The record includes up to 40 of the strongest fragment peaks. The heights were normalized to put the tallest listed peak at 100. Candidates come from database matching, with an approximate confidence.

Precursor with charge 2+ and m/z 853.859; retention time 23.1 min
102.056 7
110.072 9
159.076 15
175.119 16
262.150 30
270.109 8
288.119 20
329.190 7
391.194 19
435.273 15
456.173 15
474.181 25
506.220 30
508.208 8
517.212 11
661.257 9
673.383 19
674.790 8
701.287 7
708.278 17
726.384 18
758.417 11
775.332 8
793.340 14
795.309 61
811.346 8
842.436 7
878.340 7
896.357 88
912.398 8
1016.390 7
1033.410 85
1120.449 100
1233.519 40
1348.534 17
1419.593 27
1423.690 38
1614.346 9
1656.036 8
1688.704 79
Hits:
#1 TGEADLSHTSSDDESR (near certain)
Mods: none | Elemental formula: C65H103N21O33 | Explained intensity: 72% | Bond coverage: 13 of 15 | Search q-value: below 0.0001 | Taxon: Mus musculus | Observed mass: 1705.703 Da
Annotated peaks:
102.056	imm(E)
110.072	imm(H)
159.076	b2
175.119	y1
262.150	y2
270.109	b3-H2O
288.119	b3
391.194	y3
456.173	b5-H2O
474.181	b5
506.220	y4
508.208	y9-H2O++
517.212	y9++
674.790	y12++
708.278	y6
793.340	b8-H2O
795.309	y7
878.340	y8-H2O
896.357	y8
912.398	b9
1016.390	y9-NH3
1033.410	y9
1120.449	y10
1233.519	y11
1419.593	y13

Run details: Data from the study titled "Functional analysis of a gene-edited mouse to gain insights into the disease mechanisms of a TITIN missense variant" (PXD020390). The analysed material came from Mus musculus. Sample conditions: material: heart. The protease here was trypsin. Mass spectrometer: Q Exactive.